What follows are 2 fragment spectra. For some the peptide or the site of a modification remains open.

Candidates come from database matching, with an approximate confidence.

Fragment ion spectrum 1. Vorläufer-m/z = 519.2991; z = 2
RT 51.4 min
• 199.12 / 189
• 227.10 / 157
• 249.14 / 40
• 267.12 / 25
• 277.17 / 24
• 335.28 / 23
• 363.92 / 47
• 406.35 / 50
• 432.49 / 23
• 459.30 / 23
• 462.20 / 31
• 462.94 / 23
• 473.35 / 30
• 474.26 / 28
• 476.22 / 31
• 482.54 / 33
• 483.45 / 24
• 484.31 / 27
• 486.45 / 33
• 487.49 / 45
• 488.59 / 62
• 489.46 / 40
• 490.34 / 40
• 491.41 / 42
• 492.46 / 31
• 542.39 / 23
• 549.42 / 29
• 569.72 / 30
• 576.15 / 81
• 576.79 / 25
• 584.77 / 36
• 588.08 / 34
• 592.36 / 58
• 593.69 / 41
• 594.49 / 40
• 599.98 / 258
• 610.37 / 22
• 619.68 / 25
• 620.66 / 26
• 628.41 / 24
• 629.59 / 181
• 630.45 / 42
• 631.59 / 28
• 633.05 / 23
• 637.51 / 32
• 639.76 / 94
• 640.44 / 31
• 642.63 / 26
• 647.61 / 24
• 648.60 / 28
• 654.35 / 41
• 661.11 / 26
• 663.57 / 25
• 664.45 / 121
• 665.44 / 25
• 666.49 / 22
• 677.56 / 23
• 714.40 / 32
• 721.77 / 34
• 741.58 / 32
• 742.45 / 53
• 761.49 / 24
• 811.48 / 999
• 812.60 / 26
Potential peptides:
1. LIFS[Formyl]TITSK	75%
2. LIFSTITS[Formyl]K	10%
The fragments leave the site open.
Peak annotations, taking the likeliest candidate:
ion	m/z
y3	335.28
y5	549.42
y6	664.45
y7	811.48
b2	227.10
a2	199.12
y6 M+1	665.44
y7 M+1	812.60

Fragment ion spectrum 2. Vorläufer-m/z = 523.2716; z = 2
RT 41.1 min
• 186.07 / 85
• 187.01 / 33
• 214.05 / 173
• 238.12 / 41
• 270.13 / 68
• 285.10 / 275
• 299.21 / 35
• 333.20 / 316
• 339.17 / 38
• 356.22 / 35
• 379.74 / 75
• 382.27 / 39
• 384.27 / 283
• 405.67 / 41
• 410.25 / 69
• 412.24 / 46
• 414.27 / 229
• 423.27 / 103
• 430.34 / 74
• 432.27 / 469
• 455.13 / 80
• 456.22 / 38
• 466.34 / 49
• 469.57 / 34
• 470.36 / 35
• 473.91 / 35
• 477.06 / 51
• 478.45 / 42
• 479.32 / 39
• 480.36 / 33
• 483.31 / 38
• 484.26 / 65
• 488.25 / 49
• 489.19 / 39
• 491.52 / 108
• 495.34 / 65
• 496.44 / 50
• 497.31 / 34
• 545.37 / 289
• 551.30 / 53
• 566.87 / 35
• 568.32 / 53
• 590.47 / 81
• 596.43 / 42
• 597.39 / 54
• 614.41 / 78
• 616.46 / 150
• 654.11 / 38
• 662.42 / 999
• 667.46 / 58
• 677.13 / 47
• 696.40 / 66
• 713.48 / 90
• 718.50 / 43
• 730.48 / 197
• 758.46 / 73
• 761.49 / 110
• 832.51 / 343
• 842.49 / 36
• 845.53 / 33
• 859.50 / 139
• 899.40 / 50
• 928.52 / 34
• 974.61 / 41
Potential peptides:
1. AS[Formyl]ENAIVWK	75%
2. [Formyl]-ASENAIVWK	10%
The fragments leave the site open.
Peak annotations, taking the likeliest candidate:
ion	m/z
y2	333.20
y3	432.27
y4	545.37
y5	616.46
y6	730.48
y7	859.50
y8	974.61
b6	614.41
b8	899.40
y3-H2O	414.27
y7-NH3	842.49
b4-H2O	412.24
b5-H2O	483.31
b5-NH3	484.26
b6-NH3	597.39
b7-NH3	696.40
b7 or y6-NH3	713.48

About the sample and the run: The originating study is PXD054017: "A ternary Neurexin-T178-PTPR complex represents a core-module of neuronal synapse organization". The study's record names Mus musculus and Rattus norvegicus. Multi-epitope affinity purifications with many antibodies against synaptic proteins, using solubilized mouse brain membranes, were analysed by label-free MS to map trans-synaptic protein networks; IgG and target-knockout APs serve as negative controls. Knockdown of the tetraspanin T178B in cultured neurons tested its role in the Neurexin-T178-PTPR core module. Sample details: material: brain membrane fraction; treatment: affinity purification with anti-NRX1-3; method: Orbitrap Elite, CID top10. enzyme=trypsin. MS2 fragmentation method: CID. Expect fragment mass errors of up to 0.5 m/z.